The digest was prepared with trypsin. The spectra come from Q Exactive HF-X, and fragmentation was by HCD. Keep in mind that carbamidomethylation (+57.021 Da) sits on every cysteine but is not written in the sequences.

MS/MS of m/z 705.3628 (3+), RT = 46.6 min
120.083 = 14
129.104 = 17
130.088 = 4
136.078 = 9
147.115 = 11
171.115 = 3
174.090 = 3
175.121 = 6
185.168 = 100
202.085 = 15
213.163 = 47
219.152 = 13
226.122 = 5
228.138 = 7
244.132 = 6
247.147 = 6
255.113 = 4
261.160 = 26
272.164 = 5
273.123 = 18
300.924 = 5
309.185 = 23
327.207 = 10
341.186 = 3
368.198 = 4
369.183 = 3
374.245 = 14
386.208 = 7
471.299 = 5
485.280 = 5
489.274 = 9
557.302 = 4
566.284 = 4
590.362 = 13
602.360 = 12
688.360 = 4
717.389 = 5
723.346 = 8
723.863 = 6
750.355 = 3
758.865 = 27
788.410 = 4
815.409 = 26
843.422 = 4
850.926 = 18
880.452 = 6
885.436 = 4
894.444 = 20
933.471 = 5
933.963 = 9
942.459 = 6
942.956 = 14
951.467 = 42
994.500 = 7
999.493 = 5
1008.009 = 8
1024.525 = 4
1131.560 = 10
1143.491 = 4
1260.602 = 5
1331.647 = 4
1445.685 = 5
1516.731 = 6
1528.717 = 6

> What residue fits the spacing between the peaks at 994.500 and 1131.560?
The gap comes to 137.060. The residue that fits is histidine (H), residue mass 137.059.

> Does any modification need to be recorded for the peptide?
No, none.

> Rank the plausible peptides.
VLNSAIANAEHNYDLDINK, probability 99%

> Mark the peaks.
y1-H2O 129.10 | y1-NH3 130.09 | imm. Y 136.08 | y1 147.12 | int NS-CO 174.09 | a2 185.17 | int NS 202.09 | b2 213.16 | int LN 228.14 | y2-NH3 244.13 | int NSA-H2O 255.11 | y2 261.16 | int SAI 272.16 | int NSA 273.12 | b3 327.21 | y3 374.25 | int LNSA 386.21 | b5 485.28 | y4 489.27 | y9²⁺ 566.28 | y5 602.36 | y6 717.39 | y12²⁺ 723.35 | y13-NH3²⁺ 750.36 | y13²⁺ 758.87 | y14²⁺ 815.41 | y15²⁺ 850.93 | y7 880.45 | y16-H2O²⁺ 885.44 | y16²⁺ 894.44 | y17-H2O²⁺ 942.46 | y17-NH3²⁺ 942.96 | y17²⁺ 951.47 | y8 994.50 | y18-NH3²⁺ 999.49 | y18²⁺ 1008.01 | y9 1131.56 | y10 1260.60 | y11 1331.65 | y12 1445.69 | y13 1516.73

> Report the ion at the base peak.
It is a2 at m/z 185.168: the first 2 residues (VL), charge 1+, minus CO.